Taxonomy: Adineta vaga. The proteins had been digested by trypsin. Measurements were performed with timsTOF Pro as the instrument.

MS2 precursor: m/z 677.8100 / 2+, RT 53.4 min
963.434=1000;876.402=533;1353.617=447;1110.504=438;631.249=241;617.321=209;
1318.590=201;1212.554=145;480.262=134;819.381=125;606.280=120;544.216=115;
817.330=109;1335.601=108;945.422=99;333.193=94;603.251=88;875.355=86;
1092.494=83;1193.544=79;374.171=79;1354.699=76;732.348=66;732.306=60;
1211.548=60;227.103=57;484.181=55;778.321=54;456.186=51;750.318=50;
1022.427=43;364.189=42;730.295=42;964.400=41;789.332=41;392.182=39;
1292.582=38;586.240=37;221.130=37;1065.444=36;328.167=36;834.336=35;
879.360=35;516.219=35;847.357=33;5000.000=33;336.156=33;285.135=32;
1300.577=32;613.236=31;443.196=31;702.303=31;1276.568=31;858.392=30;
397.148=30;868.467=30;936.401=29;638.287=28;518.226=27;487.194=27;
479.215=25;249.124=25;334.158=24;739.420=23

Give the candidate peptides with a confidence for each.
[Acetyl]-TTFSGSDHFWK (firm)

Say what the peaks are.
221.130 is internal TF-CO | 227.103 is b2-H2O | 249.124 is internal TF | 285.135 is internal HF | 333.193 is y2 | 334.158 is internal FW | 336.156 is internal TFS | 364.189 is a3 | 374.171 is b3-H2O | 392.182 is b3 | 397.148 is internal GSDH | 479.215 is b4 | 480.262 is y3 | 487.194 is internal SDHF | 518.226 is b5-H2O | 586.240 is internal DHFW | 606.280 is y10++ | 617.321 is y4 | 732.348 is y5 | 819.381 is y6 | 847.357 is a8 | 858.392 is y7-H2O | 875.355 is b8 | 876.402 is y7 | 945.422 is y8-H2O | 963.434 is y8 | 1022.427 is b9 | 1092.494 is y9-H2O | 1110.504 is y9 | 1193.544 is y10-H2O | 1211.548 is y10